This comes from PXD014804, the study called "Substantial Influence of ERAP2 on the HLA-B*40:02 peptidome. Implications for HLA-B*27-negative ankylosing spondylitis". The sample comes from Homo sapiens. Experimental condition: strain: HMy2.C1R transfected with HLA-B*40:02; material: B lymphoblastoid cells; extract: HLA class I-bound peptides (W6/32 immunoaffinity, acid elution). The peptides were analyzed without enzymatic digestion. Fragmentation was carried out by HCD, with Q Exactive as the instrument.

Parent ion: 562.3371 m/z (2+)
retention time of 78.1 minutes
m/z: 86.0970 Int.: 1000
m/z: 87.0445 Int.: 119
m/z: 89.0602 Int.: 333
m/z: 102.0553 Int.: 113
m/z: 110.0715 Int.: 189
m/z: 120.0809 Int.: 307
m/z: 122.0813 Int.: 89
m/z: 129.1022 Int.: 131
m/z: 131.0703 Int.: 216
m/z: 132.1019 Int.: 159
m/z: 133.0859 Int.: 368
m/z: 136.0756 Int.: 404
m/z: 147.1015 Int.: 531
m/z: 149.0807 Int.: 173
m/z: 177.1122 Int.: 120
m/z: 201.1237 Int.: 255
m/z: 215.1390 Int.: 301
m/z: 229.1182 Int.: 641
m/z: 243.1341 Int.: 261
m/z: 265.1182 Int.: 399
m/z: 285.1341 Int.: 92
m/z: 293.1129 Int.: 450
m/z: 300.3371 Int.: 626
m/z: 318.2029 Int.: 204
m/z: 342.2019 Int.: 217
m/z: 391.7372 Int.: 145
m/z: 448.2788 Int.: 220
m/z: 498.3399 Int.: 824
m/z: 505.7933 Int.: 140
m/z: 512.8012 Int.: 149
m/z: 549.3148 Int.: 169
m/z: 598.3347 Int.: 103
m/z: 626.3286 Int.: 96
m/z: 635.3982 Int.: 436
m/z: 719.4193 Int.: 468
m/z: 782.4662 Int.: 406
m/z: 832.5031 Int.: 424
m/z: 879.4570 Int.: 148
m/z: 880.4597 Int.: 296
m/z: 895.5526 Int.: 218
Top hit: VEIFHPLRL
Confidence: 0.99
Mods: none
Elemental formula: C54H86N14O12
Calculated monoisotopic mass: 1122.6550 Da
Precursor error: +4.2 ppm
Share of listed intensity explained: 53%
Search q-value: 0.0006
From protein: Mitochondrial fission regulator 2 (MTFR2, Q6P444)
Measured neutral mass: 1122.660 Da
Explained peaks: immonium L/I at 86.0970; immonium E at 102.0553; immonium H at 110.0715; immonium F at 120.0809; y1 at 132.1019; a2 at 201.1237; int EI-CO at 215.1390; b2 at 229.1182; int EI at 243.1341; int FH at 285.1341; y5++ at 318.2029; b3 at 342.2019; y6++ at 391.7372; y7++ at 448.2788; y4 at 498.3399; y8++ at 512.8012; a5 at 598.3347; b5 at 626.3286; y5 at 635.3982; y6 at 782.4662; y7 at 895.5526